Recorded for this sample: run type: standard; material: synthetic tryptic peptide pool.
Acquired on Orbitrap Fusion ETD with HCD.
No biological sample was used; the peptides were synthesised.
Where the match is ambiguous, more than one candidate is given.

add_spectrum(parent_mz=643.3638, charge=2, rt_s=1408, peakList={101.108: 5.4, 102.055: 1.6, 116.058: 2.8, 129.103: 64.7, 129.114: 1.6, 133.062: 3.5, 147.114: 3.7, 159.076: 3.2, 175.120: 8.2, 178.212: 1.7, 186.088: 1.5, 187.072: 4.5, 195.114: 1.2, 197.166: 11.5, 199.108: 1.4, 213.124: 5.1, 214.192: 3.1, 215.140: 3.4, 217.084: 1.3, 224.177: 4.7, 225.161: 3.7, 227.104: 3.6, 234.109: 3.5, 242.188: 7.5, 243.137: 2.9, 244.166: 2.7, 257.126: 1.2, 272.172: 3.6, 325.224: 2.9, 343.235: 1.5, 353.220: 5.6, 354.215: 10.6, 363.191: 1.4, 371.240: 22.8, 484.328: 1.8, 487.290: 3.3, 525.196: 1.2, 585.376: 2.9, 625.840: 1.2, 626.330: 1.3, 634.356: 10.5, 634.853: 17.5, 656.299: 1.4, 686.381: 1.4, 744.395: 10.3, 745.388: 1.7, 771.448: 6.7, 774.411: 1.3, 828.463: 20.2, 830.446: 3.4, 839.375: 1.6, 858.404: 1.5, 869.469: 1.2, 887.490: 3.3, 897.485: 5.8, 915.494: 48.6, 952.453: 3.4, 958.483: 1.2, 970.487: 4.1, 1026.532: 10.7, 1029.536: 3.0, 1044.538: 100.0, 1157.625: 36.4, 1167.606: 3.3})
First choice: KIESGEGTIPVR (high)
Elemental formula: C55H96N16O19
Mass error: +7.2 ppm
Matched intensity: 62%
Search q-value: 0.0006
Order taken from the database: E3-S4, E6-G7, P10-V11
Peaks accounted for:
a1: 101.108
immonium E: 102.055
immonium R: 129.114
internal GT: 159.076
y1: 175.120
internal GE: 187.072
a2: 214.192
internal TI: 215.140
internal ES: 217.084
b2-H2O: 224.177
b2-NH3: 225.161
b2: 242.188
internal IE: 243.137
a3: 343.235
b3-H2O: 353.220
y4: 484.328
y5: 585.376
precursor-H2O^2+: 634.356
precursor-NH3^2+: 634.853
y7: 771.448
y8: 828.463
a9: 887.490
b9-H2O: 897.485
b9: 915.494
y10-H2O: 1026.532
y10: 1044.538
y11: 1157.625